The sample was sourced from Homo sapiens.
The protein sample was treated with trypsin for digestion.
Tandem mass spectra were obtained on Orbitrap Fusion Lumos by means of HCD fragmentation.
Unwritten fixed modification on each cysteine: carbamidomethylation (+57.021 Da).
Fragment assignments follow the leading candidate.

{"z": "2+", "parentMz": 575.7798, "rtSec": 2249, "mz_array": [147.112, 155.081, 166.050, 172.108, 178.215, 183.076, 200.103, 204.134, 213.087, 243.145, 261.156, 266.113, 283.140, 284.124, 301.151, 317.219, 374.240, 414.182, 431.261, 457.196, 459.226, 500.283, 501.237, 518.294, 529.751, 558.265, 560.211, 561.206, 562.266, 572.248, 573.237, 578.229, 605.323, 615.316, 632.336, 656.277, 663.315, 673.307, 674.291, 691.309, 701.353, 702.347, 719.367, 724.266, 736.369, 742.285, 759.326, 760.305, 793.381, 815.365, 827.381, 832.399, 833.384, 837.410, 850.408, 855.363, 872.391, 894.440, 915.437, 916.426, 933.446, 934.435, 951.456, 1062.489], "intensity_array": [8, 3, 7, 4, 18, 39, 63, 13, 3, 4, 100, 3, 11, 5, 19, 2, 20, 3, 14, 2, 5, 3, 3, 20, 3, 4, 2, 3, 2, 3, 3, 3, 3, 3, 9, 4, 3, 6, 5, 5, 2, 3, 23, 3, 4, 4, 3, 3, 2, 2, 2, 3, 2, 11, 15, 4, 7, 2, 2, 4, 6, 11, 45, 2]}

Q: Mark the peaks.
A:
y_1 +K[GG] 261.156
y_7 850.408
y_8 +T 951.456
b_2 +QA 200.103
b_3 +T 301.151
b_8 833.384
y_1-18 243.145
y_7-18 832.399
y_8-18 933.446
y_8-17 934.435
b_2-17 183.076
b_3-18 283.140
b_3-17 284.124
b_6-18 572.248
b_6-17 573.237
b_8-18 815.365
b_9-18 872.391
a_2 172.108

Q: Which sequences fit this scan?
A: QATASMKDGK[GG]
Assignment confidence: fairly high
Other contenders: QATASMK[GG]DGK - very low
The fragments leave the site open.

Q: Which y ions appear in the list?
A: y1, y7 and y8.